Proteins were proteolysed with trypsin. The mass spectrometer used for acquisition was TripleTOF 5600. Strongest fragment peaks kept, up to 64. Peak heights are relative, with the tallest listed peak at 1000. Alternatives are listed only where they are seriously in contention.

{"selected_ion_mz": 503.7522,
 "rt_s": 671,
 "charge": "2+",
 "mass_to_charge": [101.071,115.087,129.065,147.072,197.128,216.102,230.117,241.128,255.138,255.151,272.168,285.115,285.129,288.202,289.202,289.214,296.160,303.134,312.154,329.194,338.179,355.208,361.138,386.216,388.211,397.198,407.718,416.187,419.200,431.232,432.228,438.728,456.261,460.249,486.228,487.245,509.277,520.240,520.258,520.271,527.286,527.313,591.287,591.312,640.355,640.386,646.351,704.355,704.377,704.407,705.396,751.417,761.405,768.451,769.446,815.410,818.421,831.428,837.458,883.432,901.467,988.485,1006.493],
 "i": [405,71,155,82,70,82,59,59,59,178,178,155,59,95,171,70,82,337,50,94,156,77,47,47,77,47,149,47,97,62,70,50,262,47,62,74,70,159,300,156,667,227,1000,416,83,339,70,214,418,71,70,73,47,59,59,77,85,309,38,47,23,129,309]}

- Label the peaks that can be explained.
  101.071 is immonium Q | 272.168 is y2 | 285.115 is b3-18 | 303.134 is b3 | 355.208 is y3-64 | 407.718 is y7-18^2 | 419.200 is y3 | 487.245 is b5 | 520.258 is y4 | 527.286 is y5-64 | 591.287 is y5 | 704.377 is y6 | 815.410 is y7-17 | 901.467 is y8-18 | 1006.493 is parent

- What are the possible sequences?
  SSQIATM[Oxidation]PR (prob. 99%)

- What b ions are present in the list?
  b3 and b5.

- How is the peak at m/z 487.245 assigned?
  m/z: 487.245 | Ion: b5 | Description: the first 5 residues (SSQIA), charge 1+

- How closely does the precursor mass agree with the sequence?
  The m/z calculates to 503.7529, so the error is -1.5 ppm.